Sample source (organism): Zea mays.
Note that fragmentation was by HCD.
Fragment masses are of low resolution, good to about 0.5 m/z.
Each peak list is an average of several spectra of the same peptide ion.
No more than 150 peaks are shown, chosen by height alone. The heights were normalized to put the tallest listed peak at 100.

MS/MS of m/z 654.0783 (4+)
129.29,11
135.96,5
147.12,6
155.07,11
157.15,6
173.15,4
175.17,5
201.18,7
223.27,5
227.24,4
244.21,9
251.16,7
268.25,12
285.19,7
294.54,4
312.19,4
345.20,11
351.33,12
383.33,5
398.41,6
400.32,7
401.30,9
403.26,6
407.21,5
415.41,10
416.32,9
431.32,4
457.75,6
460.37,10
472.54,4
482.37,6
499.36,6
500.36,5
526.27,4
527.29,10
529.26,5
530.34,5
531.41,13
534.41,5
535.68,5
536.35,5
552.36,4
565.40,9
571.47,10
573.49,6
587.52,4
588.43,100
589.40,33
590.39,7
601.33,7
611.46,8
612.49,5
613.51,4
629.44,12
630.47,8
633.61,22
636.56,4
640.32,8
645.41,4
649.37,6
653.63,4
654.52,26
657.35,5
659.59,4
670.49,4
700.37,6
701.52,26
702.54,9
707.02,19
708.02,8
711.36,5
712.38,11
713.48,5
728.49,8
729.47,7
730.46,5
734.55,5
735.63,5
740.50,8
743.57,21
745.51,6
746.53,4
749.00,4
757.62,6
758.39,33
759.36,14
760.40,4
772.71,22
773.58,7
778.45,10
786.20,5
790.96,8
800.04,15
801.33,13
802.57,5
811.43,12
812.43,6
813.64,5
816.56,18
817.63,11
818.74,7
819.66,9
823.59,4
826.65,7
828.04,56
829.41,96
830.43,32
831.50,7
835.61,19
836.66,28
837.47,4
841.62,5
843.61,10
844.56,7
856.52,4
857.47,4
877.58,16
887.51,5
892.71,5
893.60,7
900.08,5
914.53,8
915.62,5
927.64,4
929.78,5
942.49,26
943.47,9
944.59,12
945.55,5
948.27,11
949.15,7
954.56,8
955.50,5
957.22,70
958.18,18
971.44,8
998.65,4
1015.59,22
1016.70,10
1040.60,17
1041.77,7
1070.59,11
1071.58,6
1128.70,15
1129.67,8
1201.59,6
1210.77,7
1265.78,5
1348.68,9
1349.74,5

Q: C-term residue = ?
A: The residue is lysine (K).

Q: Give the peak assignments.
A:
* 147.12 = y1 +K
* 244.21 = y2 +P
* 400.32 = y3 +R
* 531.41 = y4 +M
* 588.43 = y5 +G
* 701.52 = y6 +I
* 351.33 = y6(2+)
* 816.56 = y7 +D
* 944.59 = y8 +Q
* 1015.59 = y9 +A
* 1128.70 = y10 +L
* 1265.78 = y11 +H
* 633.61 = y11(2+)
* 707.02 = y12(2+) +F
* 772.71 = y13(2+) +M
* 836.66 = y14(2+) +Q
* 401.30 = b3 +EDR
* 629.44 = b5 +VE
* 758.39 = b6 +E
* 829.41 = b7 +A
* 415.41 = b7(2+)
* 942.49 = b8 +I
* 1070.59 = b9 +Q
* 1201.59 = b10 +M
* 1348.68 = b11 +F
* 743.57 = b12(2+) +H
* 800.04 = b13(2+) +L
* 835.61 = b14(2+) +A
* 957.22 = b16(2+) +QD
* 811.43 = b7-H2O
* 914.53 = a8
* 589.40 = y5 13C
* 702.54 = y6 13C
* 759.36 = b6 13C
* 817.63 = y7 13C
* 830.43 = b7 13C
* 943.47 = b8 13C
* 945.55 = y8 13C
* 1016.70 = y9 13C
* 1071.58 = b9 13C
* 1129.67 = y10 13C
* 1349.74 = b11 13C

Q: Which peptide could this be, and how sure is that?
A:
  EDRVEEAIQMFHLAQDIGMRPK, very strong

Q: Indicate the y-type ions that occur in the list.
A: y1, y2, y3, y4, y5, y6, y7, y8, y9, y10, y11, y12, y13 and y14.